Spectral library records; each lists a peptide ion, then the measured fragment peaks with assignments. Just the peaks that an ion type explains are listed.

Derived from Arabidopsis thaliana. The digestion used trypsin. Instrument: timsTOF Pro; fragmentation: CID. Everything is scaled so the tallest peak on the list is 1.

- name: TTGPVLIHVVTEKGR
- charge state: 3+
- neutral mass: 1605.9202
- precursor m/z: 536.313
ProductMz,int,label
1404.849,1.00,y13
1250.775,0.33,y11
1038.615,0.06,y9
925.546,0.14,y8
788.466,0.22,y7
753.436,0.06,y14^2+
744.447,0.05,y14-H2O^2+
693.914,0.06,y13-H2O^2+
689.405,0.19,y6
590.338,0.21,y5
576.358,0.35,y10^2+
519.808,0.16,y9^2+
472.253,0.07,y4-NH3
463.263,0.08,y8^2+
449.945,0.13,y12^3+
345.205,0.08,y6^2+
295.669,0.06,y5^2+
232.139,0.06,y2
P(correct): 99%

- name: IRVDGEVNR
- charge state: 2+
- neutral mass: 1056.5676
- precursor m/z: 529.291
ProductMz,int,label
1057.594,1.00,precursor
944.508,0.02,y8
927.482,0.02,y8-NH3
883.481,0.03,b8
788.397,0.05,y7
769.428,0.02,b7
689.333,0.03,y6
670.365,0.04,b6
574.303,0.05,y5
541.319,0.02,b5
520.780,0.01,precursor-NH3^2+
484.296,0.04,b4
464.246,0.02,y8-NH3^2+
253.165,0.01,b2-NH3
P(correct): 99%